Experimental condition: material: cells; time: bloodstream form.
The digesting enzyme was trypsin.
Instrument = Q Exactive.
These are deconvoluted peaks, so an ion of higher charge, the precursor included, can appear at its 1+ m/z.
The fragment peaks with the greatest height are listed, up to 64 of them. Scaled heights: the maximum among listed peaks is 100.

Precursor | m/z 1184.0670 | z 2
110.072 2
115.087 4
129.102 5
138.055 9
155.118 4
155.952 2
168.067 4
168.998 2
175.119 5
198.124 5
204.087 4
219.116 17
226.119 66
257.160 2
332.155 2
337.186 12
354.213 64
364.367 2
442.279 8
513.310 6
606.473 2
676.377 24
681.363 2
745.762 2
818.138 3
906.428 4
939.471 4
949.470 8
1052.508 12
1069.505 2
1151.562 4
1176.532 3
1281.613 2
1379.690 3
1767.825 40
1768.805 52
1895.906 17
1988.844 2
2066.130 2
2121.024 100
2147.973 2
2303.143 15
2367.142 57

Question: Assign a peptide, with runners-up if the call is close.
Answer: {"M(ox)VPQKPMC(cam)VEVFNDYAPLGR": "firm"}

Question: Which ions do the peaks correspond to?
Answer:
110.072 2 none
115.087 4 none
129.102 5 none
138.055 9 none
155.118 4 none
155.952 2 none
168.067 4 none
168.998 2 none
175.119 5 y(1)
198.124 5 internal PQ-CO
204.087 4 none
219.116 17 a(2)
226.119 66 internal PQ
257.160 2 internal QK
332.155 2 none
337.186 12 none
354.213 64 internal PQK
364.367 2 none
442.279 8 y(4)
513.310 6 y(5)
606.473 2 none
676.377 24 y(6)
681.363 2 none
745.762 2 none
818.138 3 none
906.428 4 none
939.471 4 y(16)-H2O++
949.470 8 none
1052.508 12 y(9)
1069.505 2 b(9)-H2O
1151.562 4 y(10)
1176.532 3 none
1281.613 2 none
1379.690 3 y(12)
1767.825 40 y(15)
1768.805 52 none
1895.906 17 y(16)
1988.844 2 none
2066.130 2 none
2121.024 100 y(18)
2147.973 2 none
2303.143 15 none
2367.142 57 none

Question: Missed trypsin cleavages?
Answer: The peptide contains none.